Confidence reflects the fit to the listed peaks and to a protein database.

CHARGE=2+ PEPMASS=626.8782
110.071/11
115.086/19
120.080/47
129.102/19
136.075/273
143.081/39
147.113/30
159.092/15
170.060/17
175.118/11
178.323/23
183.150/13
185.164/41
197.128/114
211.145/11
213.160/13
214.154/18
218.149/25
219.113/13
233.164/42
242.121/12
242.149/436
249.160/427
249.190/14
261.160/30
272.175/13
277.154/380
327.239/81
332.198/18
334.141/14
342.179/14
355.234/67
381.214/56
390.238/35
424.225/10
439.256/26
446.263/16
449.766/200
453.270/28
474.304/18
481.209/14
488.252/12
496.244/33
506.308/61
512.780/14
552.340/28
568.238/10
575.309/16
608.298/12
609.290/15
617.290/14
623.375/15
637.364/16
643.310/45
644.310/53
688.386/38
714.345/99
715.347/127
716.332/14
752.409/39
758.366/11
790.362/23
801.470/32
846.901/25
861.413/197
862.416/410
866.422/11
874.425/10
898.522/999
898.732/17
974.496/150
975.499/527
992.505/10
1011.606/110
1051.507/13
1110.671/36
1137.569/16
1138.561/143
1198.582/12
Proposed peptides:
- AAVIPLLEVAQ(deam)K (95%)
Modified residues: deamidation on Q11
Monoisotopic mass: 1251.7438 Da
Precursor error: -1.6 ppm
Measured neutral mass: 1251.742 Da
Fragment assignments: 898.52 (y8), 242.15 (b3), 449.77 (y8 2+), 1011.61 (y9), 327.24 (a4), 355.23 (b4), 506.31 (y9 2+), 143.08 (b2), 688.39 (y6), 1110.67 (y10), 801.47 (y7), 147.11 (y1), 552.34 (PLLEV internal), 453.27 (PLLE internal), 115.09 (a2), 129.10 (y1-H2O), 214.15 (a3), 446.26 (y4), 623.38 (PLLEVA internal)

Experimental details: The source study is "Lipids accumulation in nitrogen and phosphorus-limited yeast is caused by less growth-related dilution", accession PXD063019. Species in the dataset: Yarrowia lipolytica and Rhodotorula toruloides. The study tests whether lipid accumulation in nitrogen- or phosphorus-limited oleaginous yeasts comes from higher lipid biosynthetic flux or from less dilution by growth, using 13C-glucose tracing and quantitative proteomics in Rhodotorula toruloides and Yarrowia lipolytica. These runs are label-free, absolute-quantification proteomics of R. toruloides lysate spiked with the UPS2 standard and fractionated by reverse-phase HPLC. Sample details: strain: IFO0880; material: cells; method: label-free data-dependent acquisition, Orbitrap Fusion Lumos. Proteins were cut into peptides with trypsin. Tandem mass spectra were obtained by HCD.